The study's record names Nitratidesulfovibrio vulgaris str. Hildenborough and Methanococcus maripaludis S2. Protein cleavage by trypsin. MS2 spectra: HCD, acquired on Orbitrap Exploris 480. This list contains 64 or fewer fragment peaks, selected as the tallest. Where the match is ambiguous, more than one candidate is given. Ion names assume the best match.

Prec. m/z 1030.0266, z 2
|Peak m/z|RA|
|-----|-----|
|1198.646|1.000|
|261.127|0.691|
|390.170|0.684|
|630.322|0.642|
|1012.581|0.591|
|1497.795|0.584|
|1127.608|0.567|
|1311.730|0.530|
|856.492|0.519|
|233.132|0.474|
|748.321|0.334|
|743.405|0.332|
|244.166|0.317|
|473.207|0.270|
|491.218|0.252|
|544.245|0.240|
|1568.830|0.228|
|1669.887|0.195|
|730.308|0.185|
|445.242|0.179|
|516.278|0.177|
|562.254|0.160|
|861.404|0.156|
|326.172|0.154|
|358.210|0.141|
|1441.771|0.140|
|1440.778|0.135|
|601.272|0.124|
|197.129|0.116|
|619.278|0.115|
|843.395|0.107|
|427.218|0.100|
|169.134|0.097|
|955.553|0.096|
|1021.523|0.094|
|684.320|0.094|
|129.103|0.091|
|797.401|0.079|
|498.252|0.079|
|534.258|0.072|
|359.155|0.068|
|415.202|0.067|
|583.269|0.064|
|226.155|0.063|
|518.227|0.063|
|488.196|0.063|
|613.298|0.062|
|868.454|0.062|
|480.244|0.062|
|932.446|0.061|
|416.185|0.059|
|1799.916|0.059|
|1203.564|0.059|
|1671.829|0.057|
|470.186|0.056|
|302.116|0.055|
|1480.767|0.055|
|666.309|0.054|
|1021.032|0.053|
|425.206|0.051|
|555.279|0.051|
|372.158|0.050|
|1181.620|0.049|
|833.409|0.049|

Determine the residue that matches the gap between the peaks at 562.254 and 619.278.
Measured gap 57.024 versus residue mass 57.021: a match to glycine (G).

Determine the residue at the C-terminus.
Lysine [K].

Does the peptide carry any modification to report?
Reportable modification: yes; oxidation on M1.

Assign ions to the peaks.
y1-H2O+: 129.103
b2-CH4SO+: 197.129
y2-H2O+: 226.155
a2+: 233.132
y2+: 244.166
b2+: 261.127
b3-CH4SO+: 326.172
y3+: 358.210
ETAG internal: 359.155
b3-H2O+: 372.158
b3+: 390.170
b4-CH4SO+: 427.218
y4+: 445.242
b4-H2O+: 473.207
b4+: 491.218
y5+: 516.278
a5+: 534.258
b5-H2O+: 544.245
b6-CH4SO+: 555.279
b5+: 562.254
b6-H2O+: 601.272
y6-NH3+: 613.298
b6+: 619.278
y6+: 630.322
b7-CH4SO+: 684.320
b7-H2O+: 730.308
y7+: 743.405
b7+: 748.321
b8-CH4SO+: 797.401
a8+: 833.409
b8-H2O+: 843.395
y8+: 856.492
b8+: 861.404
b9+: 932.446
y9+: 955.553
y10+: 1012.581
y11+: 1127.608
y12-NH3+: 1181.620
y12+: 1198.646
b12+: 1203.564
y13+: 1311.730
y14+: 1440.778
y14+ iso1: 1441.771
y15-NH3+: 1480.767
y15+: 1497.795
y16+: 1568.830
y17+: 1669.887

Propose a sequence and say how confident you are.
M[Oxidation]LETAGEIADGVLINASNPK - confident

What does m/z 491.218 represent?
It is b4+ at m/z 491.218: the first 4 residues (MLET), charge 1+.

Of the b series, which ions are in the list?
b2, b3, b4, b5, b6, b7, b8, b9 and b12.

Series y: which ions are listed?
y2, y3, y4, y5, y6, y7, y8, y9, y10, y11, y12, y13, y14, y15, y16 and y17.

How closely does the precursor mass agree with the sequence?
Calc. m/z 1030.0224, error +4.0 ppm.